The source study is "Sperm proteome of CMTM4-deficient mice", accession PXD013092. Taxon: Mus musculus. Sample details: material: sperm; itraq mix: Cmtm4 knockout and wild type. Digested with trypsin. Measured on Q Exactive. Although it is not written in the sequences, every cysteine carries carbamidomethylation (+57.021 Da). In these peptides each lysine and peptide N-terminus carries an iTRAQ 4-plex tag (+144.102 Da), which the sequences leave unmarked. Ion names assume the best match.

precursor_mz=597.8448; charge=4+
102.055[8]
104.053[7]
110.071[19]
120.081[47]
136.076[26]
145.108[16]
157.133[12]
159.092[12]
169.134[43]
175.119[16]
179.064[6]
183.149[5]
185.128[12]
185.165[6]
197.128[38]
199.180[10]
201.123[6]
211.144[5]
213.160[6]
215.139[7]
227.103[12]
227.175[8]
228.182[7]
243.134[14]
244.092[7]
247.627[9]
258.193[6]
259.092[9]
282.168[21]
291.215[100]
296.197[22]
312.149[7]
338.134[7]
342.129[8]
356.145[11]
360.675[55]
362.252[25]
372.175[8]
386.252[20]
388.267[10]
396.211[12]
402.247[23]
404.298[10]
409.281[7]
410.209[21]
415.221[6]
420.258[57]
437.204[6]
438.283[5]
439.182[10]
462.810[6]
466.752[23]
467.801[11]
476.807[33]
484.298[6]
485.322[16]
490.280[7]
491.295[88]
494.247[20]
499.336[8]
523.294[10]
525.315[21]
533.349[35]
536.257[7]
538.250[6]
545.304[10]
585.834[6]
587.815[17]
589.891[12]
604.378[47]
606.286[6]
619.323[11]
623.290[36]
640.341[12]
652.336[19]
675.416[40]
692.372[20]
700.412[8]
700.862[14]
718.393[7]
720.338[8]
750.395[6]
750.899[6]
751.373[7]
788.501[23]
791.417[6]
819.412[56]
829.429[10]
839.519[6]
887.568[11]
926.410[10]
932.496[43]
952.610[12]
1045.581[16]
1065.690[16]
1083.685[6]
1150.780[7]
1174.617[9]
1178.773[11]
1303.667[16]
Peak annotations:
291.215 → y(1)
362.252 → y(2)
525.315 → y(3)
640.341 → y(4)
839.519 → b(6)
952.610 → b(7)
476.807 → b(7)^2
1065.690 → b(8)
533.349 → b(8)^2
1178.773 → b(9)
589.891 → b(9)^2
750.395 → y(5)-H2O
751.373 → y(5)-NH3
467.801 → b(7)-H2O^2
1150.780 → a(9)
104.053 → immonium M
136.076 → immonium Y
145.108 → whole tag
Interpretation: RPILQSLLLPVMDQDYAK
Confidence: 0.90
Modifications: only the fixed ones | Theoretical neutral mass: 2387.3490 Da | Mass error: +0.4 ppm | Bond coverage: 8 of 17 | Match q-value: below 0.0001 | Order not shown by the fragments: R1-S6, P10-Q14